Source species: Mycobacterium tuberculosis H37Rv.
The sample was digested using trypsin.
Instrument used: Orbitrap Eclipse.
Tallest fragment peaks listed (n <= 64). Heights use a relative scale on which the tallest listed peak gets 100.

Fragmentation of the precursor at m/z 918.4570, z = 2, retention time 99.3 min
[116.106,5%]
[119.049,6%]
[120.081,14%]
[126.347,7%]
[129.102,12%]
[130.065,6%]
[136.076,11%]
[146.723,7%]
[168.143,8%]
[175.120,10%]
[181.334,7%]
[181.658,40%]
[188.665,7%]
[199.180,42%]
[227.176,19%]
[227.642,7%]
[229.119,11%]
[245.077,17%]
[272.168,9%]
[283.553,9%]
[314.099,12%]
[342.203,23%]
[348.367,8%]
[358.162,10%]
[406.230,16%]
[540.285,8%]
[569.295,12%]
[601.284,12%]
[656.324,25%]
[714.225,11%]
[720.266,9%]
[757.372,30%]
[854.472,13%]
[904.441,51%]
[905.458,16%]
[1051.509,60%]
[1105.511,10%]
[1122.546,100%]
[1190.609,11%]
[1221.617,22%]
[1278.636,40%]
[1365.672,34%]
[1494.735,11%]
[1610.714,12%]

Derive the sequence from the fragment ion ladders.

Converting the precursor at m/z 918.4570 (2+) to neutral mass gives 1834.899 Da.

y series from the C-terminal end, starting value H2O + H+ (19.018):
y 406.230: +387.212 = an unread stretch
y 569.295: +163.065 = Y
y 656.324: +87.029 = S
y 757.372: +101.048 = T
y 904.441: +147.069 = F
y 1051.509: +147.068 = F
y 1122.546: +71.037 = A
y 1221.617: +99.071 = V
y 1278.636: +57.019 = G
y 1365.672: +87.036 = S
Remainder from the last y ion to MH+: 470.23 = an unread stretch

The b series is read from the N-terminus and starts from a proton (1.007):
b2 227.176: +226.169 = maybe L/I + L/I
b3 342.203: +115.027 = D

b 342.203 plus y 1365.672 differs from the neutral mass plus two protons by 129.04 = E

These singly charged ions give only part of the sequence: {226.169}DESGVAFFTSY{387.212}.

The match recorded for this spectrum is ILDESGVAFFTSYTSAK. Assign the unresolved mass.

226.169: IL, 226.168 by calculation
387.212: TSAK, 387.212 by calculation
Calculated mass 1834.899 Da; observed 1834.899 Da.

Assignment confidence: 99%
Peak labels:
ion	m/z
y4	406.230
y5 +Y	569.295
y6 +S	656.324
y7 +T	757.372
y8 +F	904.441
y9 +F	1051.509
y10 +A	1122.546
y11 +V	1221.617
y12 +G	1278.636
y13 +S	1365.672
b2 +IL	227.176
b3 +D	342.203
y1-H2O	129.102
y10-NH3	1105.511
a2	199.180
internal LD	229.119
internal DE	245.077
internal LDE	358.162
immonium F	120.081
immonium Y	136.076